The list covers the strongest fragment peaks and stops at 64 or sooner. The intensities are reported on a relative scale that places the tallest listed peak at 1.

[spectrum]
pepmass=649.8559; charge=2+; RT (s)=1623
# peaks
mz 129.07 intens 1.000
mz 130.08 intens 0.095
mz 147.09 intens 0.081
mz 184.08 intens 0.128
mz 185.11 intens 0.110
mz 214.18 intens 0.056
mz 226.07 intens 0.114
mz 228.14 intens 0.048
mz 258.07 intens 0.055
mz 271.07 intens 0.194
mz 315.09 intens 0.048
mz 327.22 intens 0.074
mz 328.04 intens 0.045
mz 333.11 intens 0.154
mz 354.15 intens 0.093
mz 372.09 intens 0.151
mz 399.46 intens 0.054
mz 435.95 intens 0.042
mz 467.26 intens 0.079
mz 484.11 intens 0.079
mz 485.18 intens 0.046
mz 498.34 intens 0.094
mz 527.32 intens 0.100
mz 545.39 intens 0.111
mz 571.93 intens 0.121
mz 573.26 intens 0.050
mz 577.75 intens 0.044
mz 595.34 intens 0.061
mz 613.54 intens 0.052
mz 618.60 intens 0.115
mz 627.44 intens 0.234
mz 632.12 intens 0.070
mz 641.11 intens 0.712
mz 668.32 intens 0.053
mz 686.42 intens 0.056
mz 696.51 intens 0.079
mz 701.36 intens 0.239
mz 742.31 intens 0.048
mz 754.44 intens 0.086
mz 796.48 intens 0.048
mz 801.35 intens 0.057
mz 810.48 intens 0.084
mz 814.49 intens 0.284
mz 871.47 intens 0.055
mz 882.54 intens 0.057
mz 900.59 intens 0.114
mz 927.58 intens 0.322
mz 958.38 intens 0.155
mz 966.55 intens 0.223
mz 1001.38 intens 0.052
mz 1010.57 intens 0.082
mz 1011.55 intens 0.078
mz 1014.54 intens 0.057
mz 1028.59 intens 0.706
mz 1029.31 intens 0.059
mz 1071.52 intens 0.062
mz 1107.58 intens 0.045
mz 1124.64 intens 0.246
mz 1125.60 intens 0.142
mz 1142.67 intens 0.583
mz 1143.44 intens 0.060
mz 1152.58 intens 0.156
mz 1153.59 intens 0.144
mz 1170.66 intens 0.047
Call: VGGTGGAVSELVPR [more likely than not, 75%] or RQEARGALQNR [less likely, 5%] or another sequence or form [less likely, 20%]
More than one sequence is compatible with the scan.
Neutral mass: 1297.697 Da
Identified fragments (best match): 613.54: y5; 435.95: y8^2+ +AVS; 927.58: y9 +G; 1142.67: y12 +GTG; 571.93: y12^2+; 214.18: b3 +VGG; 315.09: b4 +T; 372.09: b5 +G; 686.42: b9; 1124.64: b13; 467.26: y4-NH3; 595.34: y5-H2O; 966.55: y10-H2O; 354.15: b5-H2O; 668.32: b9-H2O; 129.07: a2; 900.59: a11; 641.11: precursor-H2O^2+; 1125.60: b13 isotope

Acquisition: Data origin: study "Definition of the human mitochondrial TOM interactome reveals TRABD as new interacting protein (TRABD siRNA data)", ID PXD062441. Taxonomy: Homo sapiens. Conditions of this sample: strain: HEK293 Flp-In T-REx; material: whole cell lysate; medium: SILAC DMEM high glucose with 10% dialyzed FBS; time: 72 h after siRNA transfection; silac mix: TRABD siRNA versus non-targeting siRNA. Proteins were subjected to digestion with trypsin. The mass spectrometer used was Orbitrap Ascend, with HCD as the fragmentation method. Expect fragment mass errors of up to 0.5 m/z.